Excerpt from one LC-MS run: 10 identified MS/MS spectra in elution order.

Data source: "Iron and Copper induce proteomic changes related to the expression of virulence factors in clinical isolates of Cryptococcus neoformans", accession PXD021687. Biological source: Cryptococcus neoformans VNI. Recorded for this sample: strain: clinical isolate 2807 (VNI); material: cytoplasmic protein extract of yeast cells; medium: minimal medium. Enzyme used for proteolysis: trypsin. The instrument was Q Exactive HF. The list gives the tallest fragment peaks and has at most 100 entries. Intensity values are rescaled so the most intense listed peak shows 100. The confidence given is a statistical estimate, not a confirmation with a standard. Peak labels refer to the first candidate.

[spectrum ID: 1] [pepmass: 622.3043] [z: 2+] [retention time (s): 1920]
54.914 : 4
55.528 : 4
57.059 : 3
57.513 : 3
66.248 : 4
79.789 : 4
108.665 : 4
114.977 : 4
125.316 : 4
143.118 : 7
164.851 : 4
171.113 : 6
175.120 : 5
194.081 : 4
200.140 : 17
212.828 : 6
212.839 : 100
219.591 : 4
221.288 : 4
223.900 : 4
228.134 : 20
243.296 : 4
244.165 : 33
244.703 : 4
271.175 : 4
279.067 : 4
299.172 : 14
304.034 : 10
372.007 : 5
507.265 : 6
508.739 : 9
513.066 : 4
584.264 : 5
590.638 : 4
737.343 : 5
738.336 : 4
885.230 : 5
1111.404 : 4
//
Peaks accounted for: 175.120: y(1) +R, 737.343: y(6), 508.739: y(9)^2+ +AAH, 228.134: b(2) +NL, 299.172: b(3) +A, 507.265: b(5) +AH, 200.140: a(2), 271.175: a(3)
Sequences that fit: {"NLAAHC(cam)SPAFR": "90%"}
Mods: carbamidomethylation on C6 | Cleavages seen: 4 of 10 | Organism: Cryptococcus neoformans

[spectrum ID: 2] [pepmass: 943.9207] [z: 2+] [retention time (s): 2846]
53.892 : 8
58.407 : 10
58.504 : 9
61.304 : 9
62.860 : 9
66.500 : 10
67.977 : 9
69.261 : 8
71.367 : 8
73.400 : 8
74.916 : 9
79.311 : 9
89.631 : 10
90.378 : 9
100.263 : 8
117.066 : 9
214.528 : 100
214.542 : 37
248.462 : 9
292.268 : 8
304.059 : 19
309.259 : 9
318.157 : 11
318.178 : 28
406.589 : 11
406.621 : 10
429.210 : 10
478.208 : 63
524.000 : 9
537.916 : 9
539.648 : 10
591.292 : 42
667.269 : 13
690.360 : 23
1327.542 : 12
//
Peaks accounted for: 318.178: y(3) +NGK, 478.208: y(4) +C(cam), 591.292: y(5) +I, 690.360: y(6) +V, 667.269: b(6)
Sequences that fit: {"VGDEEHDGC(cam)VVVIC(cam)NGK": "90%"}
Mods: carbamidomethylation on C9 and carbamidomethylation on C14 | Cleavages seen: 5 of 16 | Organism: Cryptococcus neoformans

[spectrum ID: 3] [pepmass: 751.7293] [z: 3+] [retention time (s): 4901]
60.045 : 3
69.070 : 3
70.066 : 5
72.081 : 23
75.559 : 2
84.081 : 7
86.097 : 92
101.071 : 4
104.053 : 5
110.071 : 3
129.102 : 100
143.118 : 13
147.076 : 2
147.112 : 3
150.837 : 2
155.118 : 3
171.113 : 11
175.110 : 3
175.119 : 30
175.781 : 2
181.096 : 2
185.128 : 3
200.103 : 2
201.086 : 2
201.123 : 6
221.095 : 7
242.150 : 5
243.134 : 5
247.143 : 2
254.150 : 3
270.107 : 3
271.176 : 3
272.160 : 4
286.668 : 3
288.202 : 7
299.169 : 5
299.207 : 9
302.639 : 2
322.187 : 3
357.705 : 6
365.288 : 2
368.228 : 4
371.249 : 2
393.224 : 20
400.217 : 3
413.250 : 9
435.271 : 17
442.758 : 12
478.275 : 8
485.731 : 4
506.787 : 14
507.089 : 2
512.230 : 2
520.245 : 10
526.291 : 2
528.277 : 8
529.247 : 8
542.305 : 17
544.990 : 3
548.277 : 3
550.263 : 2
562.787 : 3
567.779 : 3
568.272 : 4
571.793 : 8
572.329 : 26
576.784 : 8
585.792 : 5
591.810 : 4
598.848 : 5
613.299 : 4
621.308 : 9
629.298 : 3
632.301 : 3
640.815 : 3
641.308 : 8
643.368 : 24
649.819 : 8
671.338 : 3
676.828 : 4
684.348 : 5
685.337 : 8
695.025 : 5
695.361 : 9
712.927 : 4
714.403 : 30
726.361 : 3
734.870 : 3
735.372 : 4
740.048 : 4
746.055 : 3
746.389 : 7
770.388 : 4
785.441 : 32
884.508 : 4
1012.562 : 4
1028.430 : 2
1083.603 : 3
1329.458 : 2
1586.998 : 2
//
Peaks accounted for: 175.119: y(1) +R, 288.202: y(2) +I, 435.271: y(3) +F, 572.329: y(4) +H, 286.668: y(4)^2+, 643.368: y(5) +A, 322.187: y(5)^2+, 714.403: y(6) +A, 357.705: y(6)^2+, 785.441: y(7) +A, 393.224: y(7)^2+, 884.508: y(8) +V, 442.758: y(8)^2+, 478.275: y(9)^2+ +A, 1012.562: y(10) +G, 506.787: y(10)^2+, 1083.603: y(11) +A, 542.305: y(11)^2+, 598.848: y(12)^2+ +I, 695.025: y(20)^3+, 171.113: b(2) +GL, 299.207: b(3) +K, 413.250: b(4) +N, 528.277: b(5) +D, 485.731: b(9)^2+, 529.247: b(10)^2+ +S, 585.792: b(11)^2+ +I, 621.308: b(12)^2+ +A, 649.819: b(13)^2+ +G, 685.337: b(14)^2+ +A, 734.870: b(15)^2+ +V, 271.176: y(2)-17, 520.245: b(10)-18^2+, 576.784: b(11)-18^2+, 640.815: b(13)-18^2+, 641.308: b(13)-17^2+, 676.828: b(14)-17^2+, 726.361: b(15)-17^2+, 143.118: a(2), 746.055: parent-17^3+, 185.128: internal IA, 200.103: internal AGA, 201.086: internal EA, 201.123: internal SI, 242.150: internal IAG, 254.150: internal ASI-18, 272.160: internal ASI, 299.169: internal AGAV, 60.045: S immonium, 72.081: V immonium, 84.081: K-17 immonium, 86.097: L/I immonium, 101.071: Q immonium, 110.071: H immonium, 695.361: y(20)^3+ isotope, 735.372: b(15)^2+ isotope, 746.389: parent-17^3+ isotope
Sequences that fit: {"GLKNDNQEASIAGAVAAAHFIR": "99%"}
Mods: none | Cleavages seen: 17 of 21 | Organism: Cryptococcus neoformans

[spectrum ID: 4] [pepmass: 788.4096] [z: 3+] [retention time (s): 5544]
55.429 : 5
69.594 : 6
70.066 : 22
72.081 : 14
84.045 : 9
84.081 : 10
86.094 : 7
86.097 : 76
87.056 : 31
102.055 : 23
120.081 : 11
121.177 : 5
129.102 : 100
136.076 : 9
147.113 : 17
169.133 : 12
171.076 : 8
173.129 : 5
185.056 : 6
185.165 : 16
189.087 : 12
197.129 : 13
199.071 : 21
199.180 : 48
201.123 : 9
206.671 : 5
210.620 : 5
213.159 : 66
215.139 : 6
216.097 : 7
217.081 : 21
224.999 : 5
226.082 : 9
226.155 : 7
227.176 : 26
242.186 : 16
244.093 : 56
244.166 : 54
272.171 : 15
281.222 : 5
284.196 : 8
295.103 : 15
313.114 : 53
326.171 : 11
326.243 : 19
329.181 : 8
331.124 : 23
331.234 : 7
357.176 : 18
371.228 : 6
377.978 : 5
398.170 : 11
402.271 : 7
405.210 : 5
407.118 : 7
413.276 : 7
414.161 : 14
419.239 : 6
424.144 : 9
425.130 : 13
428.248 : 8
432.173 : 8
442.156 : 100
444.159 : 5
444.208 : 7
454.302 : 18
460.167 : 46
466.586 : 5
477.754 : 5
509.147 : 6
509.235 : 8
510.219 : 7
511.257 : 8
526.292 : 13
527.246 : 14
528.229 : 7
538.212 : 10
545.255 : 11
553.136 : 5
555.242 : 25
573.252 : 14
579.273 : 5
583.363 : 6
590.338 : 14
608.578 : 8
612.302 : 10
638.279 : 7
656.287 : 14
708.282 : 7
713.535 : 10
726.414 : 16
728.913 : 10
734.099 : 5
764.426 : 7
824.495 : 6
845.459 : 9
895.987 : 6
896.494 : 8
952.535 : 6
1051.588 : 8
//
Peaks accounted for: 147.113: y(1) +K, 244.166: y(2) +P, 454.302: y(4) +PL, 726.414: y(8), 526.292: y(11)^2+ +PVE, 590.338: y(12)^2+ +K, 845.459: y(16)^2+, 895.987: y(17)^2+ +T, 952.535: y(18)^2+ +I, 217.081: b(2) +ES, 331.124: b(3) +N, 460.167: b(4) +E, 573.252: b(5) +I, 129.102: y(1)-18, 226.155: y(2)-18, 199.071: b(2)-18, 313.114: b(3)-18, 442.156: b(4)-18, 555.242: b(5)-18, 656.287: b(6)-18, 102.055: a(1), 189.087: a(2), 432.173: a(4), 545.255: a(5), 169.133: internal PV-28, 197.129: internal PV, 215.139: internal IT, 216.097: internal SGA, 226.082: internal NE-18, 242.186: internal LK, 244.093: internal NE, 326.171: internal PVE, 357.176: internal NEI, 398.170: internal SFY, 444.208: internal SNEI, 511.257: internal SFYL, 527.246: internal PVEGSG, 70.066: P immonium, 72.081: V immonium, 84.045: E-18 immonium, 84.081: K-17 immonium, 86.097: L/I immonium, 87.056: N immonium, 120.081: F immonium, 136.076: Y immonium, 896.494: y(17)^2+ isotope
Sequences that fit: {"ESNEITSFYLKPVEGSGAPLPK": "99%"}
Mods: none | Cleavages seen: 11 of 21 | Organism: Cryptococcus neoformans
Probably co-isolated: VLISGAGNVAQYAALK, charge 2, m/z 787.95; its peaks: 213.159: b(2), 326.243: b(3), 331.234: y(3), 402.271: y(4), 413.276: b(4), 764.426: y(7)

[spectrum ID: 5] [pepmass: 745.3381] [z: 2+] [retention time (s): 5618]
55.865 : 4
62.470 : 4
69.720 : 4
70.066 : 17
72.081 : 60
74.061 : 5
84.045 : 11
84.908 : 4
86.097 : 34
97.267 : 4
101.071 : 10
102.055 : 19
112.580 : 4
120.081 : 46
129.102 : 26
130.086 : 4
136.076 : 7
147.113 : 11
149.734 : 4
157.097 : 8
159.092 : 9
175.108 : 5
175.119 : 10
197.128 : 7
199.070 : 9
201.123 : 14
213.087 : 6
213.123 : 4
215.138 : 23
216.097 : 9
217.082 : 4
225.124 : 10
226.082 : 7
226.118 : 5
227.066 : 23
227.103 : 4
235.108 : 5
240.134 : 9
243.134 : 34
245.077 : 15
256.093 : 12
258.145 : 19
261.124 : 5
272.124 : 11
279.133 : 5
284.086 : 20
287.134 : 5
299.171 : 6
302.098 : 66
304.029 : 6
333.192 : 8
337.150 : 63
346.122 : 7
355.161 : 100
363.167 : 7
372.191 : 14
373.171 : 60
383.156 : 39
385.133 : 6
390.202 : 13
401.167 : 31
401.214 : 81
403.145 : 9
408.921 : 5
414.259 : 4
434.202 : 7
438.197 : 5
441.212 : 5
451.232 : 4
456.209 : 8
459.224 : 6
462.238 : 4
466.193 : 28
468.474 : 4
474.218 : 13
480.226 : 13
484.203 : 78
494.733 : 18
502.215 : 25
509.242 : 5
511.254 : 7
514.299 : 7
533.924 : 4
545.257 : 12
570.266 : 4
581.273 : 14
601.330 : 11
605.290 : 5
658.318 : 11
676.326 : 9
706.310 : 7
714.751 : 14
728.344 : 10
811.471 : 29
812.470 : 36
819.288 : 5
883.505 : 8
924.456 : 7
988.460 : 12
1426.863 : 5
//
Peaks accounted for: 147.113: y(1) +K, 333.192: y(2) +W, 480.226: y(3) +M(ox), 581.273: y(4) +T, 728.344: y(5) +F, 988.460: y(7) +PY, 494.733: y(7)^2+, 545.257: y(8)^2+ +T, 245.077: b(2) +ED, 302.098: b(3) +G, 401.167: b(4) +V, 502.215: b(5) +T, 129.102: y(1)-18, 130.086: y(1)-17, 924.456: y(7)-64, 227.066: b(2)-18, 284.086: b(3)-18, 383.156: b(4)-18, 484.203: b(5)-18, 102.055: a(1), 217.082: a(2), 373.171: a(4), 474.218: a(5), 240.134: internal GVT-18, 258.145: internal GVT, 272.124: internal DGV, 509.242: internal TPYF, 70.066: P immonium, 72.081: V immonium, 74.061: T immonium, 84.045: E-18 immonium, 120.081: F immonium, 136.076: Y immonium, 159.092: W immonium
Sequences that fit: {"EDGVTPYFTM(ox)WK": "99%"}
Mods: oxidation on M10 | Cleavages seen: 9 of 11 | Organism: Cryptococcus neoformans
Probably co-isolated: ELFSQAPISIPER, charge 2, m/z 743.90; its peaks: 175.119: y(1), 243.134: b(2), 390.202: b(3), 401.214: y(3), 514.299: y(4), 601.330: y(5), 605.290: b(5), 676.326: b(6), 811.471: y(7)

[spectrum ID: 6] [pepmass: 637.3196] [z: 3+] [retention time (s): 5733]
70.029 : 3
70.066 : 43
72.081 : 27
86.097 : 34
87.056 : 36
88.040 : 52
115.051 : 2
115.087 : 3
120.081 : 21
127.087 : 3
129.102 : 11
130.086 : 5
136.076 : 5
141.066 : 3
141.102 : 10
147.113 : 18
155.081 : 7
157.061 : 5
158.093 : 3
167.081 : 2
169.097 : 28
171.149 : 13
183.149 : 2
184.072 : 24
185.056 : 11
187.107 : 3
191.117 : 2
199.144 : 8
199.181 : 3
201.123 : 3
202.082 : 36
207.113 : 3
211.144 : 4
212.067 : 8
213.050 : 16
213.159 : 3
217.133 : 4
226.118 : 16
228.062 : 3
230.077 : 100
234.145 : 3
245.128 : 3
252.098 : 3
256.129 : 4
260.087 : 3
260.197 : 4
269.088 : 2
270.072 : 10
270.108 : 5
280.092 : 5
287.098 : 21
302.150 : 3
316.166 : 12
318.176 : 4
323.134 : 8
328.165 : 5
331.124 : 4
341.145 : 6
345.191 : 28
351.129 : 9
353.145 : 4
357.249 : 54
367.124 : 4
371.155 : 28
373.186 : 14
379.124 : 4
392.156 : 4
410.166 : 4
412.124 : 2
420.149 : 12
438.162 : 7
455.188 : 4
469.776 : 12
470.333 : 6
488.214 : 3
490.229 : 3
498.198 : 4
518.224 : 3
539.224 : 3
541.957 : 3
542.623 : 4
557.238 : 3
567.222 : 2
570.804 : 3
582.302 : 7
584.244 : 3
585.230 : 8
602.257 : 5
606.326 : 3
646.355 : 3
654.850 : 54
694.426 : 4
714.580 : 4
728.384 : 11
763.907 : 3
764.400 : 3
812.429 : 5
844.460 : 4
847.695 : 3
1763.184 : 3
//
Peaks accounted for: 147.113: y(1) +K, 260.197: y(2) +L, 357.249: y(3) +P, 470.333: y(4) +I, 694.426: y(6) +SH, 469.776: y(8)^2+ +PF, 570.804: y(10)^2+ +SD, 606.326: y(11)^2+ +A, 654.850: y(12)^2+ +P, 728.384: y(13)^2+ +F, 763.907: y(14)^2+ +A, 812.429: y(15)^2+ +P, 541.957: y(15)^3+, 230.077: b(2) +ND, 287.098: b(3) +G, 455.188: b(5) +PA, 602.257: b(6) +F, 129.102: y(1)-18, 130.086: y(1)-17, 212.067: b(2)-18, 213.050: b(2)-17, 269.088: b(3)-18, 270.072: b(3)-17, 367.124: b(4)-17, 438.162: b(5)-17, 584.244: b(6)-18, 585.230: b(6)-17, 87.056: a(1), 202.082: a(2), 127.087: internal GP-28, 141.102: internal PA-28, 155.081: internal GP, 169.097: internal PA, 183.149: internal IP-28, 211.144: internal IP, 217.133: internal FP-28, 226.118: internal GPA, 245.128: internal FP, 256.129: internal PAS, 270.108: internal DGP, 316.166: internal PAF, 341.145: internal DGPA, 371.155: internal PASD, 373.186: internal GPAF, 582.302: internal PFSHI, 70.066: P immonium, 86.097: L/I immonium, 88.040: D immonium, 120.081: F immonium
Sequences that fit: {"NDGPAFPASDPFSHIPLK": "99%"}
Mods: none | Cleavages seen: 13 of 17 | Organism: Cryptococcus neoformans

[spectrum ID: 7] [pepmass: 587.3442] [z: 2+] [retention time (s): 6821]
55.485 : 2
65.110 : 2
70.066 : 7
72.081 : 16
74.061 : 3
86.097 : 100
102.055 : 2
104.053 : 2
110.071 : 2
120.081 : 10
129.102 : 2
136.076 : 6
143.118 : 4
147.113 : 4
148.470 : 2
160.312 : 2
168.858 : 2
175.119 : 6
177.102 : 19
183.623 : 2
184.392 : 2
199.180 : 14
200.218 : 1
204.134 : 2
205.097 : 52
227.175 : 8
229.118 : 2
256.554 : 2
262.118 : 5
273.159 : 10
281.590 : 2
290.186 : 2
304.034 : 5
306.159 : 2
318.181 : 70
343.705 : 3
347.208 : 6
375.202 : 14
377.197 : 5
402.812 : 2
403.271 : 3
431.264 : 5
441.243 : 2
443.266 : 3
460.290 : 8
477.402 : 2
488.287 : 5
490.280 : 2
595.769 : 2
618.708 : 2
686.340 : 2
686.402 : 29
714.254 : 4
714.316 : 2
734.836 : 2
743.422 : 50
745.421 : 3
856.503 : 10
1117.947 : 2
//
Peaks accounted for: 175.119: y(1) +R, 306.159: y(2) +M, 377.197: y(3) +A, 490.280: y(4) +I, 686.402: y(6) +PV, 343.705: y(6)^2+, 743.422: y(7) +G, 856.503: y(8) +L, 205.097: b(2) +GF, 318.181: b(3) +L, 431.264: b(4) +L, 488.287: b(5) +G, 177.102: a(2), 290.186: a(3), 403.271: a(4), 460.290: a(5), 199.180: internal LL-28, 227.175: internal LL, 70.066: P immonium, 72.081: V immonium, 86.097: L/I immonium, 104.053: M immonium, 120.081: F immonium
Sequences that fit: {"GFLLGPVIAMR": "99%"}
Mods: none | Cleavages seen: 8 of 10 | Organism: Cryptococcus neoformans

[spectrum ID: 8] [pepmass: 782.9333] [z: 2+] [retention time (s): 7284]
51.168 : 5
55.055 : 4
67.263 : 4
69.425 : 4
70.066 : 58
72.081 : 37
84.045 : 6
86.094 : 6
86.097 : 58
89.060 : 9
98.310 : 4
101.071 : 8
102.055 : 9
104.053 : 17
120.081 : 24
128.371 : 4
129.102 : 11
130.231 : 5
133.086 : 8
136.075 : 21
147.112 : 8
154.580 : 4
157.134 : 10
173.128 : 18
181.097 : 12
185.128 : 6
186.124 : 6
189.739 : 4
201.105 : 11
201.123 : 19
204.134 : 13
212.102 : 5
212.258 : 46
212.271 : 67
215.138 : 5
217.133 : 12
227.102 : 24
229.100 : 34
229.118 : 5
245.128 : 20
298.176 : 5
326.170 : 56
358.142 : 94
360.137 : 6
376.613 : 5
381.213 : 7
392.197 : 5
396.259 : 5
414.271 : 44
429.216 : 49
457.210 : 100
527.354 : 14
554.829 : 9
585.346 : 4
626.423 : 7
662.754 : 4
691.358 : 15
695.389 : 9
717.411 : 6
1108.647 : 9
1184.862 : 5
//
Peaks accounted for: 147.112: y(1) +K, 204.134: y(2) +G, 414.271: y(4) +PI, 527.354: y(5) +L, 626.423: y(6) +V, 1108.647: y(11), 554.829: y(11)^2+, 717.411: y(14)^2+ +PEV, 229.100: b(2) +MP, 358.142: b(3) +E, 457.210: b(4) +V, 129.102: y(1)-18, 186.124: y(2)-18, 396.259: y(4)-18, 201.105: a(2), 429.216: a(4), 201.123: internal EV-28, 227.102: internal PE, 229.118: internal EV, 326.170: internal PEV, 70.066: P immonium, 72.081: V immonium, 84.045: E-18 immonium, 86.097: L/I immonium, 102.055: E immonium, 104.053: M immonium
Sequences that fit: {"MPEVPGAWAVLPIGK": "99%"}
Mods: none | Cleavages seen: 9 of 14 | Organism: Cryptococcus neoformans

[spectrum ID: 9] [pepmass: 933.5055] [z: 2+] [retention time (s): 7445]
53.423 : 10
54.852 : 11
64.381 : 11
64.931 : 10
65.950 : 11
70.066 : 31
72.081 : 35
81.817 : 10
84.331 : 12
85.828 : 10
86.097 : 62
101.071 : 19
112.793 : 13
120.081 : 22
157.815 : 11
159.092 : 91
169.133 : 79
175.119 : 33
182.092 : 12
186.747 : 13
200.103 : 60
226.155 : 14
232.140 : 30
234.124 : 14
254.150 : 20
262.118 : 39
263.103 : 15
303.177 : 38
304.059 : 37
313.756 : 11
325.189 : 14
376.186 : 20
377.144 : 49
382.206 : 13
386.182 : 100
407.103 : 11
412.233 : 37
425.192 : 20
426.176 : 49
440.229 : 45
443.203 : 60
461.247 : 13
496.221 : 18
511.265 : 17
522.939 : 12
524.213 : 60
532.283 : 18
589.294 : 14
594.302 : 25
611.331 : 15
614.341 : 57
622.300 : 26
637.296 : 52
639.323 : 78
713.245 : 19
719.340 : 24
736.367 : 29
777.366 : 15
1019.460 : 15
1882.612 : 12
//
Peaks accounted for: 175.119: y(1) +R, 461.247: y(4) +TNA, 532.283: y(5) +A, 614.341: y(12)^2+, 200.103: b(2) +QA, 386.182: b(3) +W, 443.203: b(4) +G, 639.323: b(6) +PV, 182.092: b(2)-18, 425.192: b(4)-18, 426.176: b(4)-17, 622.300: b(6)-17, 101.071: a(1), 611.331: a(6), 254.150: internal GPV, 440.229: internal WGPV, 70.066: P immonium, 72.081: V immonium, 86.097: L/I immonium, 120.081: F immonium, 159.092: W immonium
Sequences that fit: {"QAWGPVPPAVAIFATNAR": "90%"}
Mods: none | Cleavages seen: 7 of 17 | Organism: Cryptococcus neoformans
Probably co-isolated: NFDFIVLGGGAGGC(cam)TVAGR, charge 2, m/z 934.46; its peaks: 232.140: y(2), 262.118: b(2), 303.177: y(3), 377.144: b(3), 524.213: b(4), 637.296: b(5), 736.367: b(6), 777.366: y(8)

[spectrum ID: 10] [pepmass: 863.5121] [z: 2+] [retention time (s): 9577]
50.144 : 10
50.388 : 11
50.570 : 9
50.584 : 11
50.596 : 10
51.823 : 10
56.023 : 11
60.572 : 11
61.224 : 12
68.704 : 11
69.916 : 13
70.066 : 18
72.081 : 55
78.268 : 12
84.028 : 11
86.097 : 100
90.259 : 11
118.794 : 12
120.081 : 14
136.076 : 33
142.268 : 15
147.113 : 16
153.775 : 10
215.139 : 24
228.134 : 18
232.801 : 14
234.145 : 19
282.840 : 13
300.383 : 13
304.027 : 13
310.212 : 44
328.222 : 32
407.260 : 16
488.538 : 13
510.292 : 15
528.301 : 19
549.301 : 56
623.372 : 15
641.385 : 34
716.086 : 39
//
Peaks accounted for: 147.113: y(1) +K, 234.145: y(2) +S, 549.301: y(5) +PAF, 215.139: b(2) +IT, 328.222: b(3) +L, 641.385: b(6) +IEA, 310.212: b(3)-18, 623.372: b(6)-18, 70.066: P immonium, 72.081: V immonium, 86.097: L/I immonium, 120.081: F immonium
Sequences that fit: {"ITLIEALPNVLPAFSK": "90%"}
Mods: none | Cleavages seen: 6 of 15 | Organism: Cryptococcus neoformans